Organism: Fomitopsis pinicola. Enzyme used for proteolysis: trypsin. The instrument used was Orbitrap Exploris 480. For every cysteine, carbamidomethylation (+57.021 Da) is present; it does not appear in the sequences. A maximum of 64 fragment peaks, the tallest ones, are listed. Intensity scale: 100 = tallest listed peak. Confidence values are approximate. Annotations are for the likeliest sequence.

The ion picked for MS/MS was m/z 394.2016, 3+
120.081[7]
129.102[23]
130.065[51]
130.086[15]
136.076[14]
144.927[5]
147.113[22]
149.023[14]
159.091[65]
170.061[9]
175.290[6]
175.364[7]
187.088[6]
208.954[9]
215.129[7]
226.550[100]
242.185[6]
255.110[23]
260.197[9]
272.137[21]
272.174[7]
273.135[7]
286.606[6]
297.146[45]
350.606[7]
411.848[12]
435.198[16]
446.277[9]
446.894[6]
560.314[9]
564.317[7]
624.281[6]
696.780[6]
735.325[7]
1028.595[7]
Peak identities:
159.091	imm(W)
129.102	y1-H2O
255.110	b2-NH3
147.113	y1
272.137	b2
435.198	b3
130.086	y1-NH3
136.076	imm(Y)
446.277	y3
260.197	y2
560.314	y4
215.129	y3-NH3^2+
735.325	b5
242.185	y2-H2O
Candidate: DRYWNWLK, probability 0.99
PTMs: none | Elemental formula: C57H77N15O13 | Calculated mass: 1179.5825 Da | Error: +0.4 ppm | Explained intensity: 43% | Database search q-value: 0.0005 | Protein match: Beta-mannosidase B (FOMPIDRAFT_49536, S8EJV5) | Protein positions: 350-357 | Residues whose order the peaks leave open: D1-R2